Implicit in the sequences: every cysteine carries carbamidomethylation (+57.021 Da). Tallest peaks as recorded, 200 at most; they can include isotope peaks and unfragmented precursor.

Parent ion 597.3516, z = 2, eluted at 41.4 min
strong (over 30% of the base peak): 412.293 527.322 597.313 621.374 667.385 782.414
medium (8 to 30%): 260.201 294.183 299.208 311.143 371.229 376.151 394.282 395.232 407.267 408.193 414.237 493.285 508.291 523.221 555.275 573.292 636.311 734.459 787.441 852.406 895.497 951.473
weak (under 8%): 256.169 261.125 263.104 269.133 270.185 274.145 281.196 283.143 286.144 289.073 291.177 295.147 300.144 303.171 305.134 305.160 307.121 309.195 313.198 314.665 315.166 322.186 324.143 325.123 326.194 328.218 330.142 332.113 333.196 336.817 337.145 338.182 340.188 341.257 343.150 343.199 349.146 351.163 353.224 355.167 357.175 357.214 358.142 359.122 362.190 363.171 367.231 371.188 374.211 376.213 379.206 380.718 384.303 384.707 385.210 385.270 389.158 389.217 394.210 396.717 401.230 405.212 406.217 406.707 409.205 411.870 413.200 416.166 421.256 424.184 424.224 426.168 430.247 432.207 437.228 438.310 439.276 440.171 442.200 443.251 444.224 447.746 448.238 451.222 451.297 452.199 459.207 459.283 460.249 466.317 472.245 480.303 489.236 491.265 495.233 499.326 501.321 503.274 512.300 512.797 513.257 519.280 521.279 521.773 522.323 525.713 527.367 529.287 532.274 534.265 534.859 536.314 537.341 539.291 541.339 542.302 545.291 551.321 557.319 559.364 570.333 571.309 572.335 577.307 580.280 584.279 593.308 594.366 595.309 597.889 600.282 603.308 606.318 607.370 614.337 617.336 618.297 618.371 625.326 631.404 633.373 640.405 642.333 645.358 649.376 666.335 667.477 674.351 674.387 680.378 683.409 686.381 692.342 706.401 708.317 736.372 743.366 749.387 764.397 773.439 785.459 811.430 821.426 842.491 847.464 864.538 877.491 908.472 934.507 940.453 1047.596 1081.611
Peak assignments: 667.385 [y5+], 527.322 [b5+], 412.293 [b4+], 782.414 [y6+], 895.497 [y7+], 407.267 [y3+], 408.193 [internal-PYF], 299.208 [b3+], 414.237 [internal-GKID], 394.282 [b4-H2O+], 376.151 [internal-DPY], 787.441 [b7+], 260.201 [y2+], 523.221 [internal-DPYF], 281.196 [b3-H2O+], 357.214 [internal-KID], 934.507 [b8+], 424.224 [internal-YFL], 521.279 [internal-PYFL], 764.397 [y6-H2O+], 570.333 [y4+], 512.300 [y8++], 489.236 [internal-IDPY], 1047.596 [b9+], 499.326 [a5+], 512.797 [y8++ 13C], 877.491 [y7-H2O+]
Best candidate: LGKIDPYFLK
Estimated probability: 0.90
Molecular formula: C59H92N12O14
Calculated monoisotopic mass: 1192.6856 Da
Precursor error: +2.6 ppm
Bond coverage: 8 of 9
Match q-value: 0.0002
From protein: UDP-arabinopyranose mutase (LOC123448522, A0A8I7B754)
Residues: 327-336
Taxon: Hordeum vulgare
Order not fixed by the main ion series: L1-G2
Looks chimeric with: SDEKLLSVFR, charge 2, m/z 597.34; its peaks: 332.113 [b3+], 421.256 [y3+], 508.291 [y4+], 573.292 [b5+], 621.374 [y5+], 686.381 [b6+], 734.459 [y6+]

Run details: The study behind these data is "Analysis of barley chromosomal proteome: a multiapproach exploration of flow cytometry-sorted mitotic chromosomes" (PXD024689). The biological material was derived from Hordeum vulgare. Conditions of this sample: strain: Morex. Proteins were proteolysed with trypsin. MS used: maXis.